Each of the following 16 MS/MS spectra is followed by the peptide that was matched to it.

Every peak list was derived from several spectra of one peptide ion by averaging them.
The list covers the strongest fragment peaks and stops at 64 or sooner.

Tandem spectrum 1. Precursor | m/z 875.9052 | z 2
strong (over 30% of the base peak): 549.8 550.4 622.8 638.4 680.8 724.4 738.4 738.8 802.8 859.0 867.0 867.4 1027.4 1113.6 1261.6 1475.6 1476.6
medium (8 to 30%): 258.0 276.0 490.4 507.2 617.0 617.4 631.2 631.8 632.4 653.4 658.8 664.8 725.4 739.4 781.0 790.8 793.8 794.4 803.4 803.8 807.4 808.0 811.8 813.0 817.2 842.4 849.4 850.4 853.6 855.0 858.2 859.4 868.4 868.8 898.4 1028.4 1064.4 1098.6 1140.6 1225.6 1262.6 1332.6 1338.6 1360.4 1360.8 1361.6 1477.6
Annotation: 276.0 is y2, 490.4 is y4, 549.8 is b9++, 638.4 is b5, 653.4 is y5, 680.8 is b11++, 724.4 is y6, 738.4 is b12++, 802.8 is b13++, 807.4 is y13++, 853.6 is y7, 867.0 is precursor-H2O++, 898.4 is b7, 1027.4 is b8, 1028.4 is b8 M+1, 1098.6 is b9, 1113.6 is y9, 1225.6 is y10-NH3, 1261.6 is b10, 1262.6 is b10 M+1, 1360.8 is b11, 1475.6 is b12, 1476.6 is b12 M+1
Best hit: HNTREPYEAYVDEK
P(correct): 0.99
PTMs: none
Elemental formula: C76H111N21O27
Monoisotopic mass: 1749.7958 Da
Protein match: ES1 protein, mitochondrial (es1, Q90257)
Location: 220-233

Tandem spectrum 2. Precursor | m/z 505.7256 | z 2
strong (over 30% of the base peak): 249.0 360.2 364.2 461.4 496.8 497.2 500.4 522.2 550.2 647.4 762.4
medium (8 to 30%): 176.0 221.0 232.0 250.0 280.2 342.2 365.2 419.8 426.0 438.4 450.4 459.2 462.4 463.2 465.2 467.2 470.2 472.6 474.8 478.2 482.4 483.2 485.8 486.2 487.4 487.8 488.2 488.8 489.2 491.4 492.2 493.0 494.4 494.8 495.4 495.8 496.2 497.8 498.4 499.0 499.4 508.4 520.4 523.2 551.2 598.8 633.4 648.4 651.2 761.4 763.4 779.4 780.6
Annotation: 221.0 is a2, 232.0 is b2-NH3 or y2, 249.0 is b2, 342.2 is y3-H2O, 360.2 is y3, 364.2 is b3, 365.2 is b3 M+1, 450.4 is y7++, 461.4 is y4, 462.4 is y4 M+1, 496.8 is precursor-H2O++, 550.2 is b4, 551.2 is b4 M+1, 647.4 is y5, 648.4 is y5 M+1, 651.2 is b5, 761.4 is b6-H2O, 762.4 is y6, 763.4 is y6 M+1, 779.4 is b6
Best hit: Q(pyro)HDWTQGR
P(correct): 0.99
PTMs: cyclisation to pyroglutamate on Q1
Elemental formula: C43H59N15O14
Monoisotopic mass: 1009.4366 Da

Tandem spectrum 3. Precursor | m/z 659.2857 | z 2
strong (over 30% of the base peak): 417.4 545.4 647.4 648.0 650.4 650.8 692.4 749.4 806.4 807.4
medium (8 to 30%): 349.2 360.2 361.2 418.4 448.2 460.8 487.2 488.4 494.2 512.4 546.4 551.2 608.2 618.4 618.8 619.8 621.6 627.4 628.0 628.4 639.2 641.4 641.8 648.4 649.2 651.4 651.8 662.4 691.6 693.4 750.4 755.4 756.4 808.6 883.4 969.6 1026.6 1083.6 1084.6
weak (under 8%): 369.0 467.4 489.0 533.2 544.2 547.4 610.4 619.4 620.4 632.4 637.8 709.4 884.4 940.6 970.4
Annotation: 349.2 is b4, 360.2 is y4, 417.4 is y5, 418.4 is y5 M+1, 488.4 is y6, 494.2 is b5-H2O, 512.4 is b5, 545.4 is y7, 546.4 is y7 M+1, 551.2 is b6-H2O, 650.4 is precursor-H2O++, 692.4 is y8, 693.4 is y8 M+1, 749.4 is y9, 750.4 is y9 M+1, 755.4 is b8-H2O, 806.4 is y10, 807.4 is y10 M+1, 883.4 is b10-H2O, 884.4 is b10-H2O M+1, 940.6 is b11-H2O, 969.6 is y11, 970.4 is y11 M+1, 1026.6 is y12, 1083.6 is y13, 1084.6 is y13 M+1
Best hit: M(ox)SGGYGGFGAGGGAR
P(correct): 0.99
PTMs: oxidation on M1
Elemental formula: C54H80N18O19S
Monoisotopic mass: 1316.5568 Da

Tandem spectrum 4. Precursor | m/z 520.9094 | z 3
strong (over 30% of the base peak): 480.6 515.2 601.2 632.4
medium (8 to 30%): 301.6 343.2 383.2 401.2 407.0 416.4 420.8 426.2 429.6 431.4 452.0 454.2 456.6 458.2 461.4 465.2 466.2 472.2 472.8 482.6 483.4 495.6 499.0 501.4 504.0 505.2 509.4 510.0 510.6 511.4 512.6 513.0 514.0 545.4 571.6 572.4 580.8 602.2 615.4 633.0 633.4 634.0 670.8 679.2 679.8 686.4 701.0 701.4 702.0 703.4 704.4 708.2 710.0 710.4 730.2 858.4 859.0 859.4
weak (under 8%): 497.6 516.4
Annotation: 383.2 is b4-H2O, 401.2 is b4, 416.4 is y8++, 454.2 is b5-H2O, 465.2 is b9++, 472.2 is b5, 480.6 is y9++, 515.2 is precursor-H2O+++, 545.4 is y10++, 580.8 is y11++, 601.2 is b6, 602.2 is b6 M+1, 632.4 is y6, 703.4 is y7, 704.4 is y7 M+1, 710.0 is y13++, 858.4 is b8
Best hit: AAEEAEEQANSNLGK
P(correct): 0.99
PTMs: none
Elemental formula: C62H101N19O28
Monoisotopic mass: 1559.7063 Da

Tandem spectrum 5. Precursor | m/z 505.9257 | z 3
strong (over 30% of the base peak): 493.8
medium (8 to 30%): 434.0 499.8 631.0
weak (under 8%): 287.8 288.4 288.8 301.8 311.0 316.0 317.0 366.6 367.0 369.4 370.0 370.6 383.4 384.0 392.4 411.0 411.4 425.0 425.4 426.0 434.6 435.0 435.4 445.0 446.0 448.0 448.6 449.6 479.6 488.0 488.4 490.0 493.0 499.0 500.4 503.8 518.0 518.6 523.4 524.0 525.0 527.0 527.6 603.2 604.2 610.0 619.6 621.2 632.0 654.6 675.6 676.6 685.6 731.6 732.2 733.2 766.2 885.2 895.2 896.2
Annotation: 366.6 is b7++, 434.0 is y7-H2O++, 518.0 is b5, 621.2 is y5, 631.0 is b6, 632.0 is b6 M+1, 732.2 is b7, 733.2 is b7 M+1, 895.2 is b8, 896.2 is b8 M+1
Best hit: GKGQM(ox)LTYFLEGR
P(correct): 0.85
PTMs: oxidation on M5
Elemental formula: C67H106N18O20S
Monoisotopic mass: 1514.7551 Da

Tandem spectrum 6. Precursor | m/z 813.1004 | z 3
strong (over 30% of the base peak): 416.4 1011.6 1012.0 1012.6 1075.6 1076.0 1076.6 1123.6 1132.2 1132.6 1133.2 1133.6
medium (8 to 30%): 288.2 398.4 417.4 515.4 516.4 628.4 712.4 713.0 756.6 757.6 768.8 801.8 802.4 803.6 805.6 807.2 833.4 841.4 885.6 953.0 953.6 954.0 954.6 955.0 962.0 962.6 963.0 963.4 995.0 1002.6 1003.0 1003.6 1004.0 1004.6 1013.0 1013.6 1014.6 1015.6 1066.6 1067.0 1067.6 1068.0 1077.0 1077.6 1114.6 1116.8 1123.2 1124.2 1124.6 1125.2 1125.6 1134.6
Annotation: 288.2 is y2, 398.4 is y3-H2O, 416.4 is y3, 417.4 is y3 M+1, 515.4 is y4, 516.4 is y4 M+1, 628.4 is y5, 756.6 is y6, 807.2 is precursor-H2O+++, 841.4 is b14++, 885.6 is y7, 962.0 is b16++, 1012.0 is b17++, 1014.6 is y8, 1075.6 is b18++, 1132.2 is b19++
Best hit: QLM(ox)HLQTQVTNLEEQIVQLR
P(correct): 0.90
PTMs: oxidation on M3
Elemental formula: C104H177N31O34S
Monoisotopic mass: 2436.2795 Da

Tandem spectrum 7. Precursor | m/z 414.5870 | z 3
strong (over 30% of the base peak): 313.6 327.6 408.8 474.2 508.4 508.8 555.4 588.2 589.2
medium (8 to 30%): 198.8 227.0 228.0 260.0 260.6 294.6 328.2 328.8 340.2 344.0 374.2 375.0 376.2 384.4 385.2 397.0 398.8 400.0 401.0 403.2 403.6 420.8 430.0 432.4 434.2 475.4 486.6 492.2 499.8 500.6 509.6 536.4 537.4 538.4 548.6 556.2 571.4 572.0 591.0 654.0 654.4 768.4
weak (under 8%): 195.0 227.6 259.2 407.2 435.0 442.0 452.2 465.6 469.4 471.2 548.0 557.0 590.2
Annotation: 227.0 is b2, 260.0 is y2, 294.6 is y5++, 327.6 is b6++, 340.2 is b3, 344.0 is y6++, 375.0 is y3, 408.8 is precursor-H2O+++, 434.2 is b8++, 474.2 is y4, 475.4 is y4 M+1, 508.4 is y9++, 555.4 is b5, 588.2 is y5, 589.2 is y5 M+1, 654.4 is b6, 768.4 is b7
Best hit: LILTNVNVDLK
P(correct): 0.99
PTMs: none
Elemental formula: C56H100N14O17
Monoisotopic mass: 1240.7391 Da

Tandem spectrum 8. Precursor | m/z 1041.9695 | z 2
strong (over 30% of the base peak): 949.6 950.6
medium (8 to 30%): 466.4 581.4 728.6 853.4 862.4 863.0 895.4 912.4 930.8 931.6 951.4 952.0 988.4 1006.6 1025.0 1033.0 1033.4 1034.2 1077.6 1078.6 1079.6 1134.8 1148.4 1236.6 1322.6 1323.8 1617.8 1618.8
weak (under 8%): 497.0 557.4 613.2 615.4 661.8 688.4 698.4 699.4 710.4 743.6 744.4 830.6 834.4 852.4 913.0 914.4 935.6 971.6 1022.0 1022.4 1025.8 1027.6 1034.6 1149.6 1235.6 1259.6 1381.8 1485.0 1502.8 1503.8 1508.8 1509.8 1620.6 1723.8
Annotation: 466.4 is y4, 557.4 is b5-H2O, 581.4 is y5, 615.4 is b6-NH3, 710.4 is y6, 744.4 is b7-NH3, 830.6 is b8-H2O, 834.4 is y8-H2O, 852.4 is y8, 862.4 is y17++, 912.4 is y18++, 935.6 is b9, 949.6 is y9, 950.6 is y9 M+1, 1006.6 is b10, 1033.0 is precursor-H2O++, 1077.6 is y10, 1078.6 is y10 M+1, 1235.6 is y12, 1322.6 is y13, 1502.8 is b15, 1508.8 is y15, 1509.8 is y15 M+1, 1617.8 is b16, 1618.8 is y16-H2O, 1723.8 is y17
Best hit: MEVSQGESSAKPAAEDMTSK
P(correct): 0.99
PTMs: none
Elemental formula: C83H139N23O35S2
Monoisotopic mass: 2081.9245 Da

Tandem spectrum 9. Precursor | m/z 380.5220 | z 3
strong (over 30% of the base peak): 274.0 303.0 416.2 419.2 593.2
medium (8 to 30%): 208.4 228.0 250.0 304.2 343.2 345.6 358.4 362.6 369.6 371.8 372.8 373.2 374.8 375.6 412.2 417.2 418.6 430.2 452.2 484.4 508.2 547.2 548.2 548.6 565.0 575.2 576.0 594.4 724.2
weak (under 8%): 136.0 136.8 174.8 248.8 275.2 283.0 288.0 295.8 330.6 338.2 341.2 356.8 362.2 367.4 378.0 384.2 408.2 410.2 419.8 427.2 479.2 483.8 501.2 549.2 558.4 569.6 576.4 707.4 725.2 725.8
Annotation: 136.0 is imm Y, 228.0 is b2, 274.0 is y4++, 303.0 is y2, 343.2 is b3, 362.6 is b6++, 374.8 is precursor-H2O+++, 416.2 is y3, 417.2 is y3 M+1, 419.2 is b7++, 430.2 is b4, 547.2 is y4, 548.2 is y4 M+1, 575.2 is b5-H2O, 593.2 is b5, 724.2 is b6, 725.2 is b6 M+1
Best hit: LNDSYMLQR
P(correct): 0.99
PTMs: none
Elemental formula: C48H78N14O16S
Monoisotopic mass: 1138.5441 Da

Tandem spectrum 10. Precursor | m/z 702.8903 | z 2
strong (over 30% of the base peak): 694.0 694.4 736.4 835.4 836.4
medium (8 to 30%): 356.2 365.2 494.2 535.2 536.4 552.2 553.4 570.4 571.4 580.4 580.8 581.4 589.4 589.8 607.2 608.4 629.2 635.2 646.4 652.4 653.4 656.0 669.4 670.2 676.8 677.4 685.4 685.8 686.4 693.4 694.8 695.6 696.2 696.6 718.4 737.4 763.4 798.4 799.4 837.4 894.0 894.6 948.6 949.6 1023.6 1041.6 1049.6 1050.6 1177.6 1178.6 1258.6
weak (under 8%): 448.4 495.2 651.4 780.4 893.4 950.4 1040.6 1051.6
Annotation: 356.2 is b3, 365.2 is y3, 494.2 is y4, 495.2 is y4 M+1, 552.2 is b5-H2O, 570.4 is b5, 571.4 is b5 M+1, 589.4 is y10++ or y5-H2O, 607.2 is y5, 646.4 is y11++, 651.4 is b6-H2O, 652.4 is b6-NH3, 669.4 is b6, 694.0 is precursor-H2O++, 718.4 is y6-H2O, 736.4 is y6, 737.4 is y6 M+1, 780.4 is b7-H2O, 798.4 is b7, 835.4 is y7, 836.4 is y7 M+1, 893.4 is b8-H2O, 948.6 is y8, 949.6 is y8 M+1, 1023.6 is b9-NH3, 1040.6 is b9, 1049.6 is y9, 1050.6 is y9 M+1, 1177.6 is y10, 1258.6 is b11
Best hit: LNQTLVEIEAFK
P(correct): 0.99
PTMs: none
Elemental formula: C64H105N15O20
Monoisotopic mass: 1403.7660 Da

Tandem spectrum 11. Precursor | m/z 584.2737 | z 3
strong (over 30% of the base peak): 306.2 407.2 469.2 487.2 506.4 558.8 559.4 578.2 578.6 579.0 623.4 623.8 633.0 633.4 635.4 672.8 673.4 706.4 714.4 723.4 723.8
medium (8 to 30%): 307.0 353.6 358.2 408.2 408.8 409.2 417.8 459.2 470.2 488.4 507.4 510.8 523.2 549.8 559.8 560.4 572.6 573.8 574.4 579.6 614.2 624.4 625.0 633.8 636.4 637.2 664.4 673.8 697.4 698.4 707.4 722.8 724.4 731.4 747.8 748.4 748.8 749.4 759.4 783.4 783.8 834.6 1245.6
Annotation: 306.2 is y2, 358.2 is b4, 407.2 is y3, 408.2 is y3 M+1, 417.8 is y7++, 459.2 is b9++, 469.2 is b5-H2O, 487.2 is b5, 488.4 is b5 M+1, 506.4 is y4, 507.4 is y4 M+1, 510.8 is y9++, 523.2 is b10++, 549.8 is b11-H2O++, 558.8 is b11++, 578.6 is precursor-H2O+++, 623.4 is b12++, 633.0 is y11++, 635.4 is y5, 636.4 is y5 M+1, 672.8 is b13++, 697.4 is y12++, 706.4 is y6, 707.4 is y6 M+1, 714.4 is b14-H2O++ or b7-NH3, 723.4 is b14++, 731.4 is b7, 747.8 is y13++, 783.4 is y14++, 834.6 is y7, 1245.6 is b12
Best hit: NAATEPFGEQAEVTMR
P(correct): 0.99
PTMs: none
Elemental formula: C73H115N21O27S
Monoisotopic mass: 1749.7992 Da

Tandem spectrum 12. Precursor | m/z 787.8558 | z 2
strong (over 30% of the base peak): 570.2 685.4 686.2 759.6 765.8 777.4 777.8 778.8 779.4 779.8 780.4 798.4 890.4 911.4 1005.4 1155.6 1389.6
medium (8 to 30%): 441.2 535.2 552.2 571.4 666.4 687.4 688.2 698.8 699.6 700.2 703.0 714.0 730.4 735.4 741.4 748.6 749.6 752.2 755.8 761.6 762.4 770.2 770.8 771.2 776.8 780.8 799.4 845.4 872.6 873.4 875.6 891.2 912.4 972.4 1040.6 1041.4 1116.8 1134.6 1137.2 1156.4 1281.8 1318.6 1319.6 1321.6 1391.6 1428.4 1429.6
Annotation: 441.2 is y3, 535.2 is b5, 552.2 is y4-H2O, 570.2 is y4, 685.4 is y5, 759.6 is y12++, 777.4 is b7, 778.8 is precursor-H2O++, 779.8 is precursor-NH3++, 798.4 is y6, 799.4 is y6 M+1, 890.4 is b8, 911.4 is y7, 912.4 is y7 M+1, 1005.4 is b9, 1040.6 is y8, 1041.4 is y8 M+1, 1134.6 is b10, 1155.6 is y9, 1156.4 is y9 M+1, 1318.6 is y10, 1319.6 is y10 M+1, 1389.6 is y11
Best hit: GQAYDELLDEFM(ox)K
P(correct): 0.99
PTMs: oxidation on M12
Elemental formula: C69H103N15O25S
Monoisotopic mass: 1573.6970 Da

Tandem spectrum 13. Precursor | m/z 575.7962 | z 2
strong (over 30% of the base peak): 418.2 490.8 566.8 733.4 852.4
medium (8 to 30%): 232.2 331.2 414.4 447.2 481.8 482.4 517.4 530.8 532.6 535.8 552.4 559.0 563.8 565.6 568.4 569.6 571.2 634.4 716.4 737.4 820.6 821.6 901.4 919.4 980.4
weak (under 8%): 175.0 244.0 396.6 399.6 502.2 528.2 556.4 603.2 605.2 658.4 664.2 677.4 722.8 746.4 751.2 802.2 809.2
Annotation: 175.0 is y1, 232.2 is y2, 331.2 is y3, 414.4 is b4, 418.2 is y4, 490.8 is y9++, 517.4 is y5, 556.4 is y6-H2O, 566.8 is precursor-H2O++, 634.4 is b6, 716.4 is b7-NH3, 733.4 is b7, 737.4 is y7, 802.2 is b8-H2O, 820.6 is b8, 852.4 is y8, 901.4 is b9-H2O, 919.4 is b9, 980.4 is y9
Best hit: GLQDYGVSVGR
P(correct): 0.99
PTMs: none
Elemental formula: C49H79N15O17
Monoisotopic mass: 1149.5778 Da

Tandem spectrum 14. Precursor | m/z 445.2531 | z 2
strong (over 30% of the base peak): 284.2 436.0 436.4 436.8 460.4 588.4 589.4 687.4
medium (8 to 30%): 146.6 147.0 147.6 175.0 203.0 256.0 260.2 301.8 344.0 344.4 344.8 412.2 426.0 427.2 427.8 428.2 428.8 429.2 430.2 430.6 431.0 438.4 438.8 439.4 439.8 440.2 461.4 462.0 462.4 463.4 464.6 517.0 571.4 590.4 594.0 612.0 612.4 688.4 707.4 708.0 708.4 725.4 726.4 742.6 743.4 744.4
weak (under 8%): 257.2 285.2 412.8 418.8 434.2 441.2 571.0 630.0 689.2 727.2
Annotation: 147.0 is y1, 175.0 is a2, 203.0 is b2, 260.2 is y2, 284.2 is b3-H2O, 344.4 is y6++, 412.2 is b4-H2O, 430.2 is b4, 436.4 is precursor-H2O++, 460.4 is y4, 461.4 is y4 M+1, 588.4 is y5, 589.4 is y5 M+1, 612.4 is b6-H2O, 687.4 is y6, 688.4 is y6 M+1, 725.4 is b7-H2O, 743.4 is b7, 744.4 is b7 M+1
Best hit: DSVQSIIK
P(correct): 0.99
PTMs: none
Elemental formula: C38H68N10O14
Monoisotopic mass: 888.4916 Da

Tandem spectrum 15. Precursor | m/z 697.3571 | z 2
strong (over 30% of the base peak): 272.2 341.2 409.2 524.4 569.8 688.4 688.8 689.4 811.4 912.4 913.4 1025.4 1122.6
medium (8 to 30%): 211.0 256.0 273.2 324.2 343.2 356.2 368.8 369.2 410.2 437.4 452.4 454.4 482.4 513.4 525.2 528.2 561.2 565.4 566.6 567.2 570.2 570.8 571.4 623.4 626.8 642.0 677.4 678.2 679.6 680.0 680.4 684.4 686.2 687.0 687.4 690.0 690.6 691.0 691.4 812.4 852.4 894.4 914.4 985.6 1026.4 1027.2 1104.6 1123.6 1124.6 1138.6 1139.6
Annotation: 272.2 is y2, 369.2 is b4, 409.2 is y3, 410.2 is y3 M+1, 454.4 is a5, 482.4 is b5, 513.4 is y9++, 524.4 is y4, 565.4 is b6-H2O, 566.6 is b6-H2O M+1, 569.8 is y10++, 680.4 is b7-H2O, 688.4 is precursor-H2O++, 811.4 is y7, 812.4 is y7 M+1, 852.4 is b9-H2O, 894.4 is y8-H2O, 912.4 is y8, 913.4 is y8 M+1, 985.6 is b10, 1025.4 is y9, 1026.4 is y9 M+1, 1104.6 is b11-H2O, 1122.6 is b11, 1123.6 is b11 M+1, 1138.6 is y10, 1139.6 is y10 M+1
Best hit: AALLLTDGDDHPR
P(correct): 0.99
PTMs: none
Elemental formula: C59H96N18O21
Monoisotopic mass: 1392.6997 Da

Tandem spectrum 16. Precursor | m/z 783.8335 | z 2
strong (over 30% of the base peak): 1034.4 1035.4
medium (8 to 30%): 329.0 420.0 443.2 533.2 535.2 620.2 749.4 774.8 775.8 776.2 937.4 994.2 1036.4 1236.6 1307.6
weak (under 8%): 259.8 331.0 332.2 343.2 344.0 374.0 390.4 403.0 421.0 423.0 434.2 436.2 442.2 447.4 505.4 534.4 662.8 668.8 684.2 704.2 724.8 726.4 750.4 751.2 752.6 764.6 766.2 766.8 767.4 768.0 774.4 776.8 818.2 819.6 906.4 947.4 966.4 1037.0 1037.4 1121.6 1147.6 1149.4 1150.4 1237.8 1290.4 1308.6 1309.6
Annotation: 331.0 is y3, 420.0 is b3, 421.0 is b3 M+1, 533.2 is y5 or b4, 620.2 is y6, 749.4 is y7, 750.4 is y7 M+1, 774.8 is precursor-H2O++, 775.8 is precursor-NH3++, 818.2 is b7, 937.4 is y9, 947.4 is b8, 1034.4 is y10, 1035.4 is y10 M+1, 1121.6 is b10, 1147.6 is y11, 1236.6 is b11, 1307.6 is y12, 1308.6 is y12 M+1
Best hit: C(cam)VC(cam)LPGMESSDPSK
P(correct): 0.99
PTMs: carbamidomethylation on C1 and carbamidomethylation on C3
Elemental formula: C62H103N17O24S3
Monoisotopic mass: 1565.6524 Da

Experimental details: Organism: Danio rerio. Fragmentation | CID. Low-resolution MS/MS; allow 0.5 m/z on fragment masses.